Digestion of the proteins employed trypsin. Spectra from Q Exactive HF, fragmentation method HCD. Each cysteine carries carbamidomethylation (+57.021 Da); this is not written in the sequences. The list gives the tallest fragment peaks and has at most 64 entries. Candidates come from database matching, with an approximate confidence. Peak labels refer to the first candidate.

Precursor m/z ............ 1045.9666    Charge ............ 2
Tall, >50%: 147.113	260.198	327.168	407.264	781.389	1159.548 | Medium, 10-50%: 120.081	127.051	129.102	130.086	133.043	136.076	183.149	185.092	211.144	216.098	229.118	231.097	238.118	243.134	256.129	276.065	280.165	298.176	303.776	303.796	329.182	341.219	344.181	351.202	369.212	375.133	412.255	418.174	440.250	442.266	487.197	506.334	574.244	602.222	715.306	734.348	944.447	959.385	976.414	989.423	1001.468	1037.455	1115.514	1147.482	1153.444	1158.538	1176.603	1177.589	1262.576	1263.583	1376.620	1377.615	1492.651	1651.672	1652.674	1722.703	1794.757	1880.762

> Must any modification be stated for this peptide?
No, none.

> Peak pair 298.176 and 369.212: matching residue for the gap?
That is a gap of 71.036, so it matches alanine (A) (residue mass 71.037).

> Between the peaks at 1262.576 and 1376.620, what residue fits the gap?
The peaks are 114.044 apart, matching asparagine (N) with residue mass 114.043.

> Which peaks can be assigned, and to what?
[(120.081, "F immonium"), (129.102, "y1-H2O"), (130.086, "y1-NH3"), (133.043, "C(cam) immonium"), (136.076, "Y immonium"), (147.113, "y1"), (183.149, "a2"), (185.092, "int(PS)"), (211.144, "b2"), (238.118, "int(PSA-H2O)"), (256.129, "int(PSA)"), (260.198, "y2"), (276.065, "int(CD)"), (280.165, "b3-H2O"), (298.176, "b3"), (327.168, "int(PSAA)"), (341.219, "a4"), (351.202, "b4-H2O"), (369.212, "b4"), (375.133, "int(CDV)"), (407.264, "y3"), (412.255, "a5"), (440.250, "b5"), (487.197, "int(PSAAC)"), (506.334, "y4"), (602.222, "int(PSAACD)"), (715.306, "b7"), (781.389, "y6"), (944.447, "y7"), (959.385, "b9-NH3"), (976.414, "b9"), (989.423, "y17(2+)"), (1001.468, "y8"), (1037.455, "prec-NH3(2+)"), (1115.514, "y9"), (1147.482, "b11"), (1262.576, "y10"), (1263.583, "y10 iso1"), (1376.620, "y11"), (1377.615, "y11 iso1"), (1651.672, "y13"), (1652.674, "y13 iso1"), (1722.703, "y14"), (1880.762, "y16")]

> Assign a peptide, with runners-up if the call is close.
LPSAACDNFNGYCDVFLK
Est. probability: 99%
Lower-ranked matches: none in contention

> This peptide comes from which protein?
ADAM10 endopeptidase (LOC116308772, A0A6P8J5X0, Actinia tenebrosa), residues 621 to 638.